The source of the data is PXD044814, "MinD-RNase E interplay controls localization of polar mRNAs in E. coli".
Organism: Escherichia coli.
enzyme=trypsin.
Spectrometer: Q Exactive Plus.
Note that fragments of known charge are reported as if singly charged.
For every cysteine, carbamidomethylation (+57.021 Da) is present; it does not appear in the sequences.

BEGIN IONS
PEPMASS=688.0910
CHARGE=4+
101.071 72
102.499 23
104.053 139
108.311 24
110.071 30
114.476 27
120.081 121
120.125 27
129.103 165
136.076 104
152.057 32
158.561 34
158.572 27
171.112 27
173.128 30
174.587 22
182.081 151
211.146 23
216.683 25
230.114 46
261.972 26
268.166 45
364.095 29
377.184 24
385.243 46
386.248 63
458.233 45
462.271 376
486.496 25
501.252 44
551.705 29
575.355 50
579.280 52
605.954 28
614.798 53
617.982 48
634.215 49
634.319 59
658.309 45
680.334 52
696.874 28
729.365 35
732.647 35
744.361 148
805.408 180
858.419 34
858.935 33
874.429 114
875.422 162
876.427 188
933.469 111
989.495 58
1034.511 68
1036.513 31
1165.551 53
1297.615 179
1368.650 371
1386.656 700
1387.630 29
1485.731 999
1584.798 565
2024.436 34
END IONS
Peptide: YREHLGLCQASAVVMTQDDLPFAK, 90%
Calculated mass: 2748.3364 Da
Precursor mass error: -0.5 ppm
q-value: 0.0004
From protein: UDP-3-O-(3-hydroxymyristoyl)glucosamine N-acyltransferase (lpxD, P65323)
Protein positions: 47-70
Measured neutral mass: 2748.335 Da
Order not shown by the fragments: Y1-Q9, P21-K24
Fragment assignments:
m/z 101.071: immonium Q
m/z 104.053: immonium M
m/z 110.071: immonium H
m/z 120.081: immonium F
m/z 129.103: y1-H2O
m/z 136.076: immonium Y
m/z 171.112: internal LG
m/z 211.146: internal LP
m/z 230.114: internal TQ
m/z 458.233: y8-H2O^2
m/z 462.271: y4
m/z 575.355: y5
m/z 579.280: b9^2
m/z 614.798: b10^2
m/z 658.309: b11^2
m/z 805.408: y7
m/z 858.419: b15^2
m/z 933.469: y8
m/z 1034.511: y9
m/z 1165.551: y10
m/z 1297.615: b11-H2O
m/z 1368.650: b12-H2O
m/z 1386.656: b12
m/z 1485.731: b13
m/z 1584.798: b14